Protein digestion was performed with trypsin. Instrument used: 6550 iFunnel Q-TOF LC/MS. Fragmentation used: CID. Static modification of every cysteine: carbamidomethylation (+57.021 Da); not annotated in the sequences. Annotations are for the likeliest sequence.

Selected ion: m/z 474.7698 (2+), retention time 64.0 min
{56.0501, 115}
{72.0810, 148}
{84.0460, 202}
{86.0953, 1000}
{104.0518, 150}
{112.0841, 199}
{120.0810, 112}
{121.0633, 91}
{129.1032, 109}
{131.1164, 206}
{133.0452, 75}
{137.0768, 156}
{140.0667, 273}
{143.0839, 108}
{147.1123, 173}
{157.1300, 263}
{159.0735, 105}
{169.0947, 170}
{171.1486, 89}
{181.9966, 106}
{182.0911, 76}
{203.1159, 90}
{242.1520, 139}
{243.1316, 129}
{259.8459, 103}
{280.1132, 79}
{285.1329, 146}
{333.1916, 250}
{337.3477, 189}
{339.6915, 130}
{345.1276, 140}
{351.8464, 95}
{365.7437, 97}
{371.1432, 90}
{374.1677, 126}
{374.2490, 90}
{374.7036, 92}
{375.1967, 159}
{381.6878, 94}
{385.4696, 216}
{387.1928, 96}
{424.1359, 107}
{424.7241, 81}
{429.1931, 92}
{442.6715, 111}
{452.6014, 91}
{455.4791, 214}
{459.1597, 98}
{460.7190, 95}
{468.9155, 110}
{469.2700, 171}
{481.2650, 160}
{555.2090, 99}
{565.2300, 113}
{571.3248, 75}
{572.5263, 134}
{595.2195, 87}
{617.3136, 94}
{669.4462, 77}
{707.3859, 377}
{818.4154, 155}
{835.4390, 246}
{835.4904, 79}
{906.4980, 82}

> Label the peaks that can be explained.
{"y1 +K": 147.1123, "y2 +W": 333.1916, "y5 +NLF": 707.3859, "y6 +Q": 835.4390, "b2 +LQ": 242.1520, "b4 +NL": 469.2700, "y1-H2O": 129.1032, "y6-NH3": 818.4154, "immonium L/I": 86.0953, "immonium F": 120.0810}

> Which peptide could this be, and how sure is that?
LQNLFWK
Conf.: almost certain

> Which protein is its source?
Expp1 protein (L484_016911, W9RVJ9, Morus notabilis), residues 150 to 156.